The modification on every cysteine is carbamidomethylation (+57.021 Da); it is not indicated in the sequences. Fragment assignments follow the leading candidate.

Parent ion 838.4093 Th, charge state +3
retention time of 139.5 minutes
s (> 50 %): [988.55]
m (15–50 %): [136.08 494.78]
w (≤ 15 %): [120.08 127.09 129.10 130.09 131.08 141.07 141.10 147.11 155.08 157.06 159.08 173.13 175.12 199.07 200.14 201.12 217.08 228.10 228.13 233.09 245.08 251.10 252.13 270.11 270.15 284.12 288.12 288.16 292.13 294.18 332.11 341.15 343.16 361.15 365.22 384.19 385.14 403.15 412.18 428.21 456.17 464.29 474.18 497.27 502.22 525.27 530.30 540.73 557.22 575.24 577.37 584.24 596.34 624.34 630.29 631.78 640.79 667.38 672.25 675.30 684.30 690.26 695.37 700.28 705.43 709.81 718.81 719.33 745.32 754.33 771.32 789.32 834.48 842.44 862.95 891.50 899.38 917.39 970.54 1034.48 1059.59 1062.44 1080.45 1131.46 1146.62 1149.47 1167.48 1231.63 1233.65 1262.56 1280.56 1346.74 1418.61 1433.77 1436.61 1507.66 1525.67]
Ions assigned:
  147.11 y1 +K
  294.18 y2 +F
  365.22 y3 +A
  464.29 y4 +V
  577.37 y5 +I
  705.43 y7 +GA
  834.48 y8 +E
  891.50 y9 +G
  988.55 y10 +P
  494.78 y10^2
  1059.59 y11 +A
  530.30 y11^2
  1146.62 y12 +S
  1233.65 y13 +S
  1346.74 y14 +I
  1433.77 y15 +S
  862.95 y17^2 +QY
  159.08 b2 +AS
  288.12 b3 +E
  403.15 b4 +D
  474.18 b5 +A
  575.24 b6 +T
  690.26 b7 +D
  789.32 b8 +V
  917.39 b9 +Q
  1080.45 b10 +Y
  1167.48 b11 +S
  1280.56 b12 +I
  1525.67 b15 +SSA
  129.10 y1-H2O
  130.09 y1-NH3
  970.54 y10-H2O
  141.07 b2-H2O
  270.11 b3-H2O
  385.14 b4-H2O
  456.17 b5-H2O
  557.22 b6-H2O
  672.25 b7-H2O
  771.32 b8-H2O
  899.38 b9-H2O
  1062.44 b10-H2O
  1149.47 b11-H2O
  1262.56 b12-H2O
  1436.61 b14-H2O
  1507.66 b15-H2O
  131.08 a2
  127.09 internal-PG-CO
  155.08 internal-PG
  173.13 internal-SI-CO
  199.07 internal-SE-H2O
  200.14 internal-VQ-CO
  201.12 internal-SI
  217.08 internal-SE
  228.13 internal-VQ
  233.09 internal-YS-H2O
  245.08 internal-ED
  251.10 internal-YS
  270.15 internal-SIS-H2O
  284.12 internal-PGE
  288.16 internal-SIS
  292.13 internal-QY
  332.11 internal-SED
  341.15 internal-PGEG
  343.16 internal-DVQ
  412.18 internal-PGEGA
  525.27 internal-PGEGAI
  120.08 F immonium
  136.08 Y immonium
Candidates, best first:
1. ASEDATDVQYSISSAPGEGAIVAFK (prob. 99%)
Theoretical neutral mass: 2512.1969 Da; Precursor error: +3.6 ppm; Share of listed intensity explained: 82%; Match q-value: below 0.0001; Source protein: Translocon-associated protein subunit beta (732862, Q2F5V9); Protein positions: 118-142; Taxon: Bombyx mori

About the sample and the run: This one is from Bombyx mori. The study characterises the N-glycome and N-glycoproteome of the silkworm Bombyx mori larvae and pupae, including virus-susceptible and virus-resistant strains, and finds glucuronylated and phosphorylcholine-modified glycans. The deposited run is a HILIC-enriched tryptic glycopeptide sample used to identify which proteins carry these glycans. The peptides come from proteins digested with trypsin. Tandem mass spectra were obtained on Q Exactive HF by means of HCD fragmentation.